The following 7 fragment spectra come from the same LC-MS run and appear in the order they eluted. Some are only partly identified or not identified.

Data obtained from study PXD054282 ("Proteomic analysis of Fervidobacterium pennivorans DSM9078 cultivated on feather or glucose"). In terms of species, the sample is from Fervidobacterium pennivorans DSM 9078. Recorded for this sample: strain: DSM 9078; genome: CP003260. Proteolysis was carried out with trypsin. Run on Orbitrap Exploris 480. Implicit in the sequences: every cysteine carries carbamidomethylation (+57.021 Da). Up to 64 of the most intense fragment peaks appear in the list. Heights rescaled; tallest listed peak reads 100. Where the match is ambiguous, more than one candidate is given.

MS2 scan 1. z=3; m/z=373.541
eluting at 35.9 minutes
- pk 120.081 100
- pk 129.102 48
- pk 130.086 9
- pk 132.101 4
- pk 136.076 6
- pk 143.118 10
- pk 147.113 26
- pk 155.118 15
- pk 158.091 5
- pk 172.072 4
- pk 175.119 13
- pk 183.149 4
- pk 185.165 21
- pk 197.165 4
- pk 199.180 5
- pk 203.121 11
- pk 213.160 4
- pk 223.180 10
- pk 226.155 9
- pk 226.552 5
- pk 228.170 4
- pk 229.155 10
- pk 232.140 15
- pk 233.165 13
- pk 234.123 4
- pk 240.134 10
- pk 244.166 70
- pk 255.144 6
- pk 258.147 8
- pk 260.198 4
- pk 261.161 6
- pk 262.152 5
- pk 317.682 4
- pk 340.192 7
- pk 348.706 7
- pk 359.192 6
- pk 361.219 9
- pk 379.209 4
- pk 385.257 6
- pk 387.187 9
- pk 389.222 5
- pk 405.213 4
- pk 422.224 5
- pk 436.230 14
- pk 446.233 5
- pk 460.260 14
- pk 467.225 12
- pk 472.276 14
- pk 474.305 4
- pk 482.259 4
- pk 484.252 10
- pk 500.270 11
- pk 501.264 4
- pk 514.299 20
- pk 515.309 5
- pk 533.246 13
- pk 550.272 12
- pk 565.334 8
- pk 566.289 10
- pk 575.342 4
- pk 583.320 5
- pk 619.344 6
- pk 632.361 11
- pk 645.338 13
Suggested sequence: KEEIFIDPK (prob. 0.99)
Calculated mass: 1117.6019 Da
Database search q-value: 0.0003
Identified fragments:
- pk 120.081 100 <immonium F>
- pk 129.102 48 <y1-H2O>
- pk 130.086 9 <y1-NH3>
- pk 132.101 4 <?>
- pk 136.076 6 <?>
- pk 143.118 10 <?>
- pk 147.113 26 <y1>
- pk 155.118 15 <?>
- pk 158.091 5 <?>
- pk 172.072 4 <?>
- pk 175.119 13 <?>
- pk 183.149 4 <?>
- pk 185.165 21 <?>
- pk 197.165 4 <?>
- pk 199.180 5 <?>
- pk 203.121 11 <?>
- pk 213.160 4 <?>
- pk 223.180 10 <?>
- pk 226.155 9 <y2-H2O>
- pk 226.552 5 <?>
- pk 228.170 4 <?>
- pk 229.155 10 <?>
- pk 232.140 15 <?>
- pk 233.165 13 <?>
- pk 234.123 4 <?>
- pk 240.134 10 <b2-H2O>
- pk 244.166 70 <y2>
- pk 255.144 6 <?>
- pk 258.147 8 <b2>
- pk 260.198 4 <?>
- pk 261.161 6 <?>
- pk 262.152 5 <?>
- pk 317.682 4 <?>
- pk 340.192 7 <?>
- pk 348.706 7 <?>
- pk 359.192 6 <y3>
- pk 361.219 9 <?>
- pk 379.209 4 <?>
- pk 385.257 6 <?>
- pk 387.187 9 <b3>
- pk 389.222 5 <?>
- pk 405.213 4 <?>
- pk 422.224 5 <?>
- pk 436.230 14 <?>
- pk 446.233 5 <?>
- pk 460.260 14 <?>
- pk 467.225 12 <?>
- pk 472.276 14 <y4>
- pk 474.305 4 <?>
- pk 482.259 4 <b4-H2O>
- pk 484.252 10 <?>
- pk 500.270 11 <b4>
- pk 501.264 4 <?>
- pk 514.299 20 <?>
- pk 515.309 5 <?>
- pk 533.246 13 <?>
- pk 550.272 12 <?>
- pk 565.334 8 <?>
- pk 566.289 10 <?>
- pk 575.342 4 <?>
- pk 583.320 5 <?>
- pk 619.344 6 <y5>
- pk 632.361 11 <?>
- pk 645.338 13 <?>

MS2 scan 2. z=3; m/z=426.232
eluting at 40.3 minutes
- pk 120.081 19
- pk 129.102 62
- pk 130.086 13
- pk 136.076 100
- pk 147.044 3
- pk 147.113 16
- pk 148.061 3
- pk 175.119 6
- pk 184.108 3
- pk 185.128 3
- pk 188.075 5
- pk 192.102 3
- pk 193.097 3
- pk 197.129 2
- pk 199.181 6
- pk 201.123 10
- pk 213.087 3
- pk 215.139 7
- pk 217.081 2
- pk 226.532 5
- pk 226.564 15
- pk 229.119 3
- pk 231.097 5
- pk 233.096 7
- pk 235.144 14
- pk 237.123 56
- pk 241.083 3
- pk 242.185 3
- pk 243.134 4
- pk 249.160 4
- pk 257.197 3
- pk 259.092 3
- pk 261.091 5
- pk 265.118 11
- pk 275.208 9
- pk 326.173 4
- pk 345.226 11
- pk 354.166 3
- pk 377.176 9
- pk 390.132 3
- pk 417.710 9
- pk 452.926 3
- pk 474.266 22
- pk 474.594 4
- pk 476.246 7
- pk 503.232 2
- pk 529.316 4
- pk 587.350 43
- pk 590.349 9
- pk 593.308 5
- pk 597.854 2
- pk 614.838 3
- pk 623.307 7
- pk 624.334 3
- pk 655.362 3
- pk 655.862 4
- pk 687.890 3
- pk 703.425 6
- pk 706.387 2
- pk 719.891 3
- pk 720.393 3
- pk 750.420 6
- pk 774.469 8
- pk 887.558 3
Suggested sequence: MEELALDTVKK (prob. 0.45); MEEIALDTVKK (prob. 0.45)
Identified fragments, assuming the first:
- pk 120.081 19 <?>
- pk 129.102 62 <y1-H2O>
- pk 130.086 13 <y1-NH3>
- pk 136.076 100 <?>
- pk 147.044 3 <?>
- pk 147.113 16 <y1>
- pk 148.061 3 <?>
- pk 175.119 6 <?>
- pk 184.108 3 <?>
- pk 185.128 3 <?>
- pk 188.075 5 <?>
- pk 192.102 3 <?>
- pk 193.097 3 <?>
- pk 197.129 2 <?>
- pk 199.181 6 <?>
- pk 201.123 10 <?>
- pk 213.087 3 <?>
- pk 215.139 7 <?>
- pk 217.081 2 <?>
- pk 226.532 5 <?>
- pk 226.564 15 <?>
- pk 229.119 3 <?>
- pk 231.097 5 <?>
- pk 233.096 7 <a2>
- pk 235.144 14 <?>
- pk 237.123 56 <?>
- pk 241.083 3 <?>
- pk 242.185 3 <?>
- pk 243.134 4 <?>
- pk 249.160 4 <?>
- pk 257.197 3 <y2-H2O>
- pk 259.092 3 <?>
- pk 261.091 5 <b2>
- pk 265.118 11 <?>
- pk 275.208 9 <y2>
- pk 326.173 4 <?>
- pk 345.226 11 <?>
- pk 354.166 3 <?>
- pk 377.176 9 <?>
- pk 390.132 3 <b3>
- pk 417.710 9 <?>
- pk 452.926 3 <?>
- pk 474.266 22 <?>
- pk 474.594 4 <?>
- pk 476.246 7 <?>
- pk 503.232 2 <?>
- pk 529.316 4 <?>
- pk 587.350 43 <?>
- pk 590.349 9 <y5>
- pk 593.308 5 <?>
- pk 597.854 2 <?>
- pk 614.838 3 <?>
- pk 623.307 7 <?>
- pk 624.334 3 <?>
- pk 655.362 3 <?>
- pk 655.862 4 <?>
- pk 687.890 3 <?>
- pk 703.425 6 <y6>
- pk 706.387 2 <?>
- pk 719.891 3 <?>
- pk 720.393 3 <?>
- pk 750.420 6 <?>
- pk 774.469 8 <y7>
- pk 887.558 3 <y8>

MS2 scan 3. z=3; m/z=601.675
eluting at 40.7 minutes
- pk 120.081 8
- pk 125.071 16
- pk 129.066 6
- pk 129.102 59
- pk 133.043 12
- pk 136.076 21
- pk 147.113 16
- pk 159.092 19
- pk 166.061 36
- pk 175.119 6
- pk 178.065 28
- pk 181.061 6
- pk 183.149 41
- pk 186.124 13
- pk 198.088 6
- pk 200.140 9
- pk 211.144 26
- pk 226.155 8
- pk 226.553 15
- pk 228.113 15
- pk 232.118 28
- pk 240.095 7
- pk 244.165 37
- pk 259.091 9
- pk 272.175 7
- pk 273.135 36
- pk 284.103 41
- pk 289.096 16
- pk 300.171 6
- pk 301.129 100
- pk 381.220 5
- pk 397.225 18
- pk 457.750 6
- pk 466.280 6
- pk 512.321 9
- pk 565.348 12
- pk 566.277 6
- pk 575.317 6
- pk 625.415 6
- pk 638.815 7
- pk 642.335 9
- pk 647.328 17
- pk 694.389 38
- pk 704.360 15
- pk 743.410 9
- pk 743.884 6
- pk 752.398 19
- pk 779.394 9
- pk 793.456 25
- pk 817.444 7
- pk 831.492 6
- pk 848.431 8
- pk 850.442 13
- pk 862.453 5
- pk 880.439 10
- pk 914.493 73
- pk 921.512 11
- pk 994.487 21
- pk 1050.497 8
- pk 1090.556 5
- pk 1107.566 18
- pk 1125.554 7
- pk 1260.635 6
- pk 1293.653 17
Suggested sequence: VGKNIIEQQVEVYRK (prob. 0.99)
Calculated mass: 1802.0050 Da
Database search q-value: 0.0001
Identified fragments:
- pk 120.081 8 <?>
- pk 125.071 16 <?>
- pk 129.066 6 <?>
- pk 129.102 59 <a2>
- pk 133.043 12 <?>
- pk 136.076 21 <immonium Y>
- pk 147.113 16 <y1>
- pk 159.092 19 <?>
- pk 166.061 36 <?>
- pk 175.119 6 <?>
- pk 178.065 28 <?>
- pk 181.061 6 <?>
- pk 183.149 41 <?>
- pk 186.124 13 <?>
- pk 198.088 6 <?>
- pk 200.140 9 <?>
- pk 211.144 26 <?>
- pk 226.155 8 <?>
- pk 226.553 15 <?>
- pk 228.113 15 <?>
- pk 232.118 28 <?>
- pk 240.095 7 <?>
- pk 244.165 37 <?>
- pk 259.091 9 <?>
- pk 272.175 7 <?>
- pk 273.135 36 <?>
- pk 284.103 41 <?>
- pk 289.096 16 <?>
- pk 300.171 6 <?>
- pk 301.129 100 <?>
- pk 381.220 5 <b4-H2O>
- pk 397.225 18 <y6^2>
- pk 457.750 6 <?>
- pk 466.280 6 <y3>
- pk 512.321 9 <b5>
- pk 565.348 12 <y4>
- pk 566.277 6 <?>
- pk 575.317 6 <?>
- pk 625.415 6 <b6>
- pk 638.815 7 <?>
- pk 642.335 9 <?>
- pk 647.328 17 <?>
- pk 694.389 38 <y5>
- pk 704.360 15 <?>
- pk 743.410 9 <?>
- pk 743.884 6 <?>
- pk 752.398 19 <?>
- pk 779.394 9 <?>
- pk 793.456 25 <y6>
- pk 817.444 7 <?>
- pk 831.492 6 <?>
- pk 848.431 8 <?>
- pk 850.442 13 <?>
- pk 862.453 5 <?>
- pk 880.439 10 <?>
- pk 914.493 73 <?>
- pk 921.512 11 <y7>
- pk 994.487 21 <?>
- pk 1050.497 8 <?>
- pk 1090.556 5 <?>
- pk 1107.566 18 <?>
- pk 1125.554 7 <?>
- pk 1260.635 6 <?>
- pk 1293.653 17 <?>
Likely also present: YHPIWLNTHFNHPK (3+), giving y2 244.165 | b2 301.129 | y5 642.335 | y6 779.394 | y7 880.439 | y8 994.487 | y9 1107.566 | y10 1293.653

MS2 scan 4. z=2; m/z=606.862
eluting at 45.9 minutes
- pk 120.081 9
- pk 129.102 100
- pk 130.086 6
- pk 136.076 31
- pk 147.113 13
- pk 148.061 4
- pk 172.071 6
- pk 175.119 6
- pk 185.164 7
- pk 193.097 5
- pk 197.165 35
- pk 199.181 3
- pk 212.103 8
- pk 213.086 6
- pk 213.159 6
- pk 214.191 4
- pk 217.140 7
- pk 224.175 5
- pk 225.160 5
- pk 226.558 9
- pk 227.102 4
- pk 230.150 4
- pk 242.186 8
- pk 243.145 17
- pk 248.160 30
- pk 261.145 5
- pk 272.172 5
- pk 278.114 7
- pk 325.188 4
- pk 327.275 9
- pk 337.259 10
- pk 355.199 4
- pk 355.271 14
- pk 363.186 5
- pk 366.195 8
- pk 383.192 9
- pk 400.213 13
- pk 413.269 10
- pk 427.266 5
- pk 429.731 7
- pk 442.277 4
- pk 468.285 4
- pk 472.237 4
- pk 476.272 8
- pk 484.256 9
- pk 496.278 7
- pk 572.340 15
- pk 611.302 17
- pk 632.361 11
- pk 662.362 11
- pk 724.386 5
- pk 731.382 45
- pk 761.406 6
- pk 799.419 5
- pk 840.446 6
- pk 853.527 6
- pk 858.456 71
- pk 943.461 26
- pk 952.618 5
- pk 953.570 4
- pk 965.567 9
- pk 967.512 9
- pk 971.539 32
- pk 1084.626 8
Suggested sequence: KILPEGVLDTK (prob. 0.99)
Calculated mass: 1211.7125 Da
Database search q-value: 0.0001
Identified fragments:
- pk 120.081 9 <?>
- pk 129.102 100 <y1-H2O>
- pk 130.086 6 <y1-NH3>
- pk 136.076 31 <?>
- pk 147.113 13 <y1>
- pk 148.061 4 <?>
- pk 172.071 6 <?>
- pk 175.119 6 <?>
- pk 185.164 7 <?>
- pk 193.097 5 <?>
- pk 197.165 35 <?>
- pk 199.181 3 <?>
- pk 212.103 8 <?>
- pk 213.086 6 <?>
- pk 213.159 6 <?>
- pk 214.191 4 <a2>
- pk 217.140 7 <?>
- pk 224.175 5 <b2-H2O>
- pk 225.160 5 <b2-NH3>
- pk 226.558 9 <?>
- pk 227.102 4 <?>
- pk 230.150 4 <y2-H2O>
- pk 242.186 8 <b2>
- pk 243.145 17 <?>
- pk 248.160 30 <y2>
- pk 261.145 5 <?>
- pk 272.172 5 <?>
- pk 278.114 7 <?>
- pk 325.188 4 <?>
- pk 327.275 9 <a3>
- pk 337.259 10 <b3-H2O>
- pk 355.199 4 <?>
- pk 355.271 14 <b3>
- pk 363.186 5 <y3>
- pk 366.195 8 <?>
- pk 383.192 9 <int. PEGV>
- pk 400.213 13 <?>
- pk 413.269 10 <?>
- pk 427.266 5 <?>
- pk 429.731 7 <y8^2>
- pk 442.277 4 <?>
- pk 468.285 4 <?>
- pk 472.237 4 <?>
- pk 476.272 8 <y4>
- pk 484.256 9 <?>
- pk 496.278 7 <int. PEGVL>
- pk 572.340 15 <?>
- pk 611.302 17 <int. PEGVLD>
- pk 632.361 11 <y6>
- pk 662.362 11 <?>
- pk 724.386 5 <?>
- pk 731.382 45 <?>
- pk 761.406 6 <y7>
- pk 799.419 5 <?>
- pk 840.446 6 <y8-H2O>
- pk 853.527 6 <?>
- pk 858.456 71 <y8>
- pk 943.461 26 <?>
- pk 952.618 5 <?>
- pk 953.570 4 <?>
- pk 965.567 9 <b9>
- pk 967.512 9 <?>
- pk 971.539 32 <y9>
- pk 1084.626 8 <y10>

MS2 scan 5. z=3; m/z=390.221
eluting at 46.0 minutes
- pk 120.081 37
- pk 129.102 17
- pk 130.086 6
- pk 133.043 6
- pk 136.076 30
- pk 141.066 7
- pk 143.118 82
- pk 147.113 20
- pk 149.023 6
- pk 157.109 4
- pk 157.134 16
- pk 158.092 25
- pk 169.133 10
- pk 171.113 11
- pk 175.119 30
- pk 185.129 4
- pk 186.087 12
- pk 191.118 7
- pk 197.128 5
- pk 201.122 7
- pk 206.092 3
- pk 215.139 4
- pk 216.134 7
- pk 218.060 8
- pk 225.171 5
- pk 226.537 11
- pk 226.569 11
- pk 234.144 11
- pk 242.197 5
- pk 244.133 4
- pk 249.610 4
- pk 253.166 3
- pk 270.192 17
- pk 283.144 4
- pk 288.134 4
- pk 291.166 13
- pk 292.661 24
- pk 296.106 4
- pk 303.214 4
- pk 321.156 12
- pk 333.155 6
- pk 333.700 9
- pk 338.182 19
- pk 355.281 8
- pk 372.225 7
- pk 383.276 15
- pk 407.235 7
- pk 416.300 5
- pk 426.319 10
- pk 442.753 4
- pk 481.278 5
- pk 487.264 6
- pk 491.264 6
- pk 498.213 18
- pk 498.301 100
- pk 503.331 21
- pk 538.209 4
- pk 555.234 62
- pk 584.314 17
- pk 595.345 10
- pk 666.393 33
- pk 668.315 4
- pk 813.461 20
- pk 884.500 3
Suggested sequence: GLNAFYSIKR (prob. 0.99)
Calculated mass: 1167.6400 Da
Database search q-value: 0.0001
Identified fragments:
- pk 120.081 37 <immonium F>
- pk 129.102 17 <?>
- pk 130.086 6 <?>
- pk 133.043 6 <?>
- pk 136.076 30 <immonium Y>
- pk 141.066 7 <?>
- pk 143.118 82 <a2>
- pk 147.113 20 <?>
- pk 149.023 6 <?>
- pk 157.109 4 <y1-H2O>
- pk 157.134 16 <?>
- pk 158.092 25 <y1-NH3>
- pk 169.133 10 <?>
- pk 171.113 11 <b2>
- pk 175.119 30 <y1>
- pk 185.129 4 <?>
- pk 186.087 12 <?>
- pk 191.118 7 <?>
- pk 197.128 5 <?>
- pk 201.122 7 <?>
- pk 206.092 3 <?>
- pk 215.139 4 <?>
- pk 216.134 7 <?>
- pk 218.060 8 <?>
- pk 225.171 5 <?>
- pk 226.537 11 <?>
- pk 226.569 11 <?>
- pk 234.144 11 <?>
- pk 242.197 5 <?>
- pk 244.133 4 <?>
- pk 249.610 4 <?>
- pk 253.166 3 <?>
- pk 270.192 17 <?>
- pk 283.144 4 <?>
- pk 288.134 4 <?>
- pk 291.166 13 <?>
- pk 292.661 24 <?>
- pk 296.106 4 <?>
- pk 303.214 4 <y2>
- pk 321.156 12 <?>
- pk 333.155 6 <int. NAF>
- pk 333.700 9 <y5^2>
- pk 338.182 19 <b4-H2O>
- pk 355.281 8 <?>
- pk 372.225 7 <?>
- pk 383.276 15 <?>
- pk 407.235 7 <y6^2>
- pk 416.300 5 <y3>
- pk 426.319 10 <?>
- pk 442.753 4 <y7^2>
- pk 481.278 5 <?>
- pk 487.264 6 <?>
- pk 491.264 6 <y8-NH3^2>
- pk 498.213 18 <?>
- pk 498.301 100 <?>
- pk 503.331 21 <y4>
- pk 538.209 4 <?>
- pk 555.234 62 <?>
- pk 584.314 17 <?>
- pk 595.345 10 <?>
- pk 666.393 33 <y5>
- pk 668.315 4 <?>
- pk 813.461 20 <y6>
- pk 884.500 3 <y7>
Likely also present: RLIDIGCYR (3+), giving b2 270.192 | b3 383.276 | y3 498.213 | b4 498.301 | y4 555.234 | y5 668.315

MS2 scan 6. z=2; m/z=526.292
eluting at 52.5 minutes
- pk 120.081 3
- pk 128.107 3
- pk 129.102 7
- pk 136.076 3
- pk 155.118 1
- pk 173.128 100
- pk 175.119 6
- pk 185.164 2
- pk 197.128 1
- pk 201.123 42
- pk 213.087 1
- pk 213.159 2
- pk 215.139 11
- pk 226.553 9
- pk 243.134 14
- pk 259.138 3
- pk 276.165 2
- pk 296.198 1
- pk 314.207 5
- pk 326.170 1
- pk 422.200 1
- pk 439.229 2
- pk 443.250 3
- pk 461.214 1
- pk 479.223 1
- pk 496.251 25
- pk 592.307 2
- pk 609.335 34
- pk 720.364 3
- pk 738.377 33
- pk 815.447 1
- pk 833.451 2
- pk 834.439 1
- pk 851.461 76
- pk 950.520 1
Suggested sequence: TVLEIGYTR (prob. 0.99)
Calculated mass: 1050.5710 Da
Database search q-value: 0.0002
Identified fragments:
- pk 120.081 3 <?>
- pk 128.107 3 <?>
- pk 129.102 7 <?>
- pk 136.076 3 <immonium Y>
- pk 155.118 1 <?>
- pk 173.128 100 <a2>
- pk 175.119 6 <y1>
- pk 185.164 2 <int. VL-CO>
- pk 197.128 1 <?>
- pk 201.123 42 <b2>
- pk 213.087 1 <?>
- pk 213.159 2 <int. VL>
- pk 215.139 11 <int. LE-CO>
- pk 226.553 9 <?>
- pk 243.134 14 <int. LE>
- pk 259.138 3 <y2-NH3>
- pk 276.165 2 <y2>
- pk 296.198 1 <b3-H2O>
- pk 314.207 5 <b3>
- pk 326.170 1 <?>
- pk 422.200 1 <y3-NH3>
- pk 439.229 2 <y3>
- pk 443.250 3 <b4>
- pk 461.214 1 <?>
- pk 479.223 1 <y4-NH3>
- pk 496.251 25 <y4>
- pk 592.307 2 <y5-NH3>
- pk 609.335 34 <y5>
- pk 720.364 3 <y6-H2O>
- pk 738.377 33 <y6>
- pk 815.447 1 <?>
- pk 833.451 2 <y7-H2O>
- pk 834.439 1 <y7-NH3>
- pk 851.461 76 <y7>
- pk 950.520 1 <y8>

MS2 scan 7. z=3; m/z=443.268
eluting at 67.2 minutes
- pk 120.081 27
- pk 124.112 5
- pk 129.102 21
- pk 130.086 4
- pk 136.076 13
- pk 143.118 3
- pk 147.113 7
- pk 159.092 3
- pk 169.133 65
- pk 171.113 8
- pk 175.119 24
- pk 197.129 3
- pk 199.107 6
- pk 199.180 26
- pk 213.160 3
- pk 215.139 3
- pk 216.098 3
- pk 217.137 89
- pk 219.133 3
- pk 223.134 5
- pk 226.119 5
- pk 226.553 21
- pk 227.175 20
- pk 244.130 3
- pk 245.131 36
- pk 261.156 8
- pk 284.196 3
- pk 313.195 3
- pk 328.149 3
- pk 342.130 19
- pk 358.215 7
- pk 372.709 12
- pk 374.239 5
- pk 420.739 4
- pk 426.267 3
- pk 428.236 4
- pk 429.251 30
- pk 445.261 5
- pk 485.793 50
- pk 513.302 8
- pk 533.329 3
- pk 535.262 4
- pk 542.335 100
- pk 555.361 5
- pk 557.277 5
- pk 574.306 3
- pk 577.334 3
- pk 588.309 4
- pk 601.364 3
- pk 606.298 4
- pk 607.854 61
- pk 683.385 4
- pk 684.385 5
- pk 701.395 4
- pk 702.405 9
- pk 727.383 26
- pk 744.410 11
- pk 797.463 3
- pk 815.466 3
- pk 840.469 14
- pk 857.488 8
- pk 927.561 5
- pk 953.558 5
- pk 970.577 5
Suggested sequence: IMILIGLENRR (prob. 0.99)
Calculated mass: 1326.7806 Da
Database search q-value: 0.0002
Identified fragments:
- pk 120.081 27 <?>
- pk 124.112 5 <?>
- pk 129.102 21 <?>
- pk 130.086 4 <?>
- pk 136.076 13 <?>
- pk 143.118 3 <int. IG-CO>
- pk 147.113 7 <?>
- pk 159.092 3 <?>
- pk 169.133 65 <?>
- pk 171.113 8 <int. IG>
- pk 175.119 24 <y1>
- pk 197.129 3 <?>
- pk 199.107 6 <?>
- pk 199.180 26 <int. IL-CO>
- pk 213.160 3 <?>
- pk 215.139 3 <?>
- pk 216.098 3 <?>
- pk 217.137 89 <a2>
- pk 219.133 3 <?>
- pk 223.134 5 <y3^2>
- pk 226.119 5 <?>
- pk 226.553 21 <?>
- pk 227.175 20 <int. IL>
- pk 244.130 3 <?>
- pk 245.131 36 <b2>
- pk 261.156 8 <?>
- pk 284.196 3 <int. LIG>
- pk 313.195 3 <?>
- pk 328.149 3 <?>
- pk 342.130 19 <?>
- pk 358.215 7 <b3>
- pk 372.709 12 <y6^2>
- pk 374.239 5 <?>
- pk 420.739 4 <y7-NH3^2>
- pk 426.267 3 <?>
- pk 428.236 4 <y3-NH3>
- pk 429.251 30 <y7^2>
- pk 445.261 5 <y3>
- pk 485.793 50 <y8^2>
- pk 513.302 8 <?>
- pk 533.329 3 <y9-H2O^2>
- pk 535.262 4 <?>
- pk 542.335 100 <y9^2>
- pk 555.361 5 <?>
- pk 557.277 5 <y4-NH3>
- pk 574.306 3 <y4>
- pk 577.334 3 <?>
- pk 588.309 4 <?>
- pk 601.364 3 <?>
- pk 606.298 4 <?>
- pk 607.854 61 <y10^2>
- pk 683.385 4 <?>
- pk 684.385 5 <?>
- pk 701.395 4 <?>
- pk 702.405 9 <?>
- pk 727.383 26 <y6-NH3>
- pk 744.410 11 <y6>
- pk 797.463 3 <?>
- pk 815.466 3 <?>
- pk 840.469 14 <y7-NH3>
- pk 857.488 8 <y7>
- pk 927.561 5 <?>
- pk 953.558 5 <y8-NH3>
- pk 970.577 5 <y8>